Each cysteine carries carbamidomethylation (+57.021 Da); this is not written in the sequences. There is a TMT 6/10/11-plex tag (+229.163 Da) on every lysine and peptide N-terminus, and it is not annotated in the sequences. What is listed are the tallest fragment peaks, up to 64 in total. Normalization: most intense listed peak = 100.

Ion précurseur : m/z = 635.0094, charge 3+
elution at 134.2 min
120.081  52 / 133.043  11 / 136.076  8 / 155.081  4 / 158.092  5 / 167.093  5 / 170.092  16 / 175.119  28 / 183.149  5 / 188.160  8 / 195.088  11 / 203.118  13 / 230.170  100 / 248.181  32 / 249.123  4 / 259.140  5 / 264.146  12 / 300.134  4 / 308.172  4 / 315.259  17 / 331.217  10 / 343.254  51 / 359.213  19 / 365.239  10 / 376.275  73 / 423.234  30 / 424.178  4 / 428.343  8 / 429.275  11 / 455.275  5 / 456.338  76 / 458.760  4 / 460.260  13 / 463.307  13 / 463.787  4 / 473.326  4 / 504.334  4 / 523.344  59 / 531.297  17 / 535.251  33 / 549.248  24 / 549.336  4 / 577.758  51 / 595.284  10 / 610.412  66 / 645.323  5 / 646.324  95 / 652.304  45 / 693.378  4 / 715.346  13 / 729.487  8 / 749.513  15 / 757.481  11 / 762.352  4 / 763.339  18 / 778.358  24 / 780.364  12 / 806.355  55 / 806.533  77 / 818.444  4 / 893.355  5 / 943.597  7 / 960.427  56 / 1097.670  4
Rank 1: ETADCPGHGLLFK
Certainty: high
PTMs: only the fixed ones | Formula: C79[13C]8H137N19[15N]2O24S | Theoretical neutral mass: 1902.0075 Da | Error: -0.6 ppm | Matched intensity: 56% | From protein: tRNA-dihydrouridine(16/17) synthase [NAD(P)(+)]-like (DUS1L, Q6P1R4) | Species: Homo sapiens
Peaks accounted for: {"376.275": "y1+", "523.344": "y2+", "749.513": "y4+", "806.533": "y5+", "943.597": "y6+", "1097.670": "y8+", "549.336": "y8++", "359.213": "b1+", "460.260": "b2+", "531.297": "b3+", "646.324": "b4+", "806.355": "b5+", "960.427": "b7+", "549.248": "b8++", "577.758": "b9++", "463.787": "y6-NH3++", "331.217": "a1+", "778.358": "a5+", "155.081": "internal PG", "167.093": "internal GH-CO", "195.088": "internal GH", "308.172": "internal HGL", "120.081": "F immonium", "133.043": "C(cam) immonium", "230.170": "cleaved tag"}

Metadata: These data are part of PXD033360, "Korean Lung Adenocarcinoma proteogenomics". The sample under study is from Homo sapiens. Conditions of this sample: material: lung tissue; clinical group: never-smoker lung adenocarcinoma without EGFR or ALK alteration; extract: tryptic peptides, high-pH reversed-phase fraction, global proteome; fraction: 18. Cleaved with trypsin. For these measurements the instrument was Q Exactive and fragmentation was done by HCD.